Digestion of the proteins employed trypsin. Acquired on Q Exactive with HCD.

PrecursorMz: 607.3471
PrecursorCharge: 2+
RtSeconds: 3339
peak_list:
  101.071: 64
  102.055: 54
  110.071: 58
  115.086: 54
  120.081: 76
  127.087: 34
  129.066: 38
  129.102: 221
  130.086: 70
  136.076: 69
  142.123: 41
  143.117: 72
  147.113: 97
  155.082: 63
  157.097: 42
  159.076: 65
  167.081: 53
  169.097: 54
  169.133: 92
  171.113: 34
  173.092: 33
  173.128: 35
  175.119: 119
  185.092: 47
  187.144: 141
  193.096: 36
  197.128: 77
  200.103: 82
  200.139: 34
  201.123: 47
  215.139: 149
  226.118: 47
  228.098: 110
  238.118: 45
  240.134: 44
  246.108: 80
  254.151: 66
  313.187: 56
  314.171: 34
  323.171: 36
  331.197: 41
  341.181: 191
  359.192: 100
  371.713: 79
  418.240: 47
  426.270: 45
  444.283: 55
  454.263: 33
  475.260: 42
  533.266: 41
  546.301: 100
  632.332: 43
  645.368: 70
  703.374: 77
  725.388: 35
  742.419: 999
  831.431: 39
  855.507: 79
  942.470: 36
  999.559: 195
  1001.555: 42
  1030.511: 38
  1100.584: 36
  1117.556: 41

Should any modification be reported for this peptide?
None.

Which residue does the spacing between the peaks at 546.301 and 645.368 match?
Spacing 99.067 -> valine (V), residue mass 99.068.

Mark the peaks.
y1+ +R = 175.119, y4+ +SNV = 475.260, y5+ +A = 546.301, y6+ +V = 645.368, y7+ +P = 742.419, y7++ = 371.713, y8+ +L = 855.507, y10+ +GS = 999.559, b2+ +LT = 215.139, b4+ +GS = 359.192, y7-NH3+ = 725.388, b2-H2O+ = 197.128, b3-H2O+ = 254.151, b4-H2O+ = 341.181, b5-H2O+ = 454.263, a2+ = 187.144, a4+ = 331.197, internal VA-CO = 143.117, internal TG = 159.076, internal VA = 171.113, internal SL-CO = 173.128, internal SL = 201.123, internal TGS-H2O = 228.098, internal TGS = 246.108

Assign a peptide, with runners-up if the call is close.
LTGSLPVASNVR, 0.99

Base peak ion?
The ion at m/z 742.419 is y7+, corresponding to the last 7 residues (PVASNVR), charge 1+.

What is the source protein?
Uncharacterized protein (D9Q98_002929, A0A9D4Z075), residues 107 to 118.

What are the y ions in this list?
y1, y4, y5, y6, y7, y8 and y10.